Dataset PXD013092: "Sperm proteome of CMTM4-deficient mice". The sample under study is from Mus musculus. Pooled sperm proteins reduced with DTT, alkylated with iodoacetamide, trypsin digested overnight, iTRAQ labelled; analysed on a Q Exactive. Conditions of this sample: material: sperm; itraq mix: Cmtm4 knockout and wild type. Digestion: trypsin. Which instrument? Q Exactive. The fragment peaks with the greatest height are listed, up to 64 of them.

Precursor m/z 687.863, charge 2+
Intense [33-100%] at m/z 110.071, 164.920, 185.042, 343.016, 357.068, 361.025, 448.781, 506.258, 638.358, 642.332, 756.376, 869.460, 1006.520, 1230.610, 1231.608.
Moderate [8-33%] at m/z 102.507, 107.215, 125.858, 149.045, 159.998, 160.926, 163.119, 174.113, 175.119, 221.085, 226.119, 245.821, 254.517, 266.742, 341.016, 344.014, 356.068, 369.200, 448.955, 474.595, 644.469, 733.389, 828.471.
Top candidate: [iTRAQ4plex]-SHHLNPQQNR
Conf.: fairly high
Modified residues: an iTRAQ 4-plex tag on the N-terminus | Chemical formula: C54[13C]3H91N22[15N]O17 | Calculated monoisotopic mass: 1373.7034 Da | Matched intensity: 36% | Cleavages seen: 5 of 9 | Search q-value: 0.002 | Protein match: Cation channel sperm-associated protein 1 (Catsper1, Q91ZR5) | Species: Mus musculus | Observed mass: 1373.711 Da
Peak annotations: {"175.119": "y1", "642.332": "y5", "756.376": "y6", "869.460": "y7", "1006.520": "y8", "369.200": "b2", "506.258": "b3", "733.389": "b5", "110.071": "immonium H"}